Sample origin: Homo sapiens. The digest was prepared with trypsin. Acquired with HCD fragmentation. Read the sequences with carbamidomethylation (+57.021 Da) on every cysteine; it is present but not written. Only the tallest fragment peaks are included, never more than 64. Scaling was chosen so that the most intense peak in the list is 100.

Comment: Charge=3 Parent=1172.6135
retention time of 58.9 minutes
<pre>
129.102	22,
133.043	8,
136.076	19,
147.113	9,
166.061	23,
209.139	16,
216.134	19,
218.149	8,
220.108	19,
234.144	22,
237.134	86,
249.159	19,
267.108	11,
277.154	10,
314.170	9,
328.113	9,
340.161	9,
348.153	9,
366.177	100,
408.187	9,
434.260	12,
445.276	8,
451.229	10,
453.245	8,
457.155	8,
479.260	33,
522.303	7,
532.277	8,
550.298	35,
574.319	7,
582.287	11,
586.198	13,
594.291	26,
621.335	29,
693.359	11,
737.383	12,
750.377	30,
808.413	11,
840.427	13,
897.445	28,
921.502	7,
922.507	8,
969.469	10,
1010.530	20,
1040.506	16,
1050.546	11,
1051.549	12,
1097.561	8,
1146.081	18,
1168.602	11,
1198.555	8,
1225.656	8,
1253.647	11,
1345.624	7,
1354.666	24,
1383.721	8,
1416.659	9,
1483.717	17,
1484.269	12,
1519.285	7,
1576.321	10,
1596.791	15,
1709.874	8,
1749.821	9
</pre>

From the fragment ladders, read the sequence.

The precursor, m/z 1172.6135 with charge state 3+, has neutral mass 3514.819 Da.

y series, read from the C-terminus, starting from water plus a proton (19.018):
y1 147.113: +128.095 = K
y2 234.144: +87.031 = S
y4 434.260: +200.116 = possibly L/I + S, or T + V (order not shown)
y5 594.291: +160.031 = C(+57.02)
y6 693.359: +99.068 = V
y7 840.427: +147.068 = F
y8 969.469: +129.042 = E
y9 1040.506: +71.037 = A
y10 1168.602: +128.096 = K
y? 1354.666: +186.064 = possibly W, or A + D, or E + G (order not shown)
y? 1483.717: +129.051 = E
y? 1596.791: +113.074 = L/I
y? 1709.874: +113.083 = L/I
The last y ion falls 1805.95 short of MH+, which corresponds to a stretch that the mass alone does not identify

b-ion ladder, read starting at the N-terminus, from a single proton (1.007):
b2 237.134: +236.127 = possibly H + V (order not shown)
b3 366.177: +129.043 = E
b4 479.260: +113.083 = L/I
b5 550.298: +71.038 = A
b6 621.335: +71.037 = A
b7 750.377: +129.042 = E
b8 897.445: +147.068 = F
b9 1010.530: +113.085 = L/I
b10 1097.561: +87.031 = S
b11 1225.656: +128.095 = K

Between the cleavages of b 1225.656 and y 1709.874, by the precursor mass: 581.30 = a stretch that the mass alone does not identify

Sequence with mass gaps: <236.127>ELAAEFLSK<581.30>LLE<186.064>KAEFVC<200.116>SK. Mass does not tell L from I, so L stands for either.

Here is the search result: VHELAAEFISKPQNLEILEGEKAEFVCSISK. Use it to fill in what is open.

236.127 Da is VH, whose residues add up to 236.127.
581.30 Da is PQNLE, whose residues add up to 581.281.
186.064 Da is GE, whose residues add up to 186.064.
200.116 Da is SI, whose residues add up to 200.116.
Peptide mass: 3514.802 Da (calculated).

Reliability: very strong, 99%
What each peak is: y1-18 129.10, imm. C(cam) 133.04, y1 147.11, a2 209.14, y2-18 216.13, y2 234.14, b2 237.13, internal HE 267.11, internal ELA 314.17, internal PQN 340.16, internal AEF 348.15, b3 366.18, y4 434.26, internal HELA 451.23, internal PQNL 453.25, b4 479.26, a5 522.30, b5 550.30, internal PQNLE 582.29, y5 594.29, b6 621.34, y6 693.36, b7 750.38, y7 840.43, b8 897.45, y8 969.47, b9 1010.53, y9 1040.51, b10 1097.56, y20^2+ 1146.08, y10 1168.60, b11 1225.66, y22^2+ 1253.65, y12 1354.67, y24^2+ 1383.72, y13 1483.72, y27^2+ 1519.29, y14 1596.79, y15 1709.87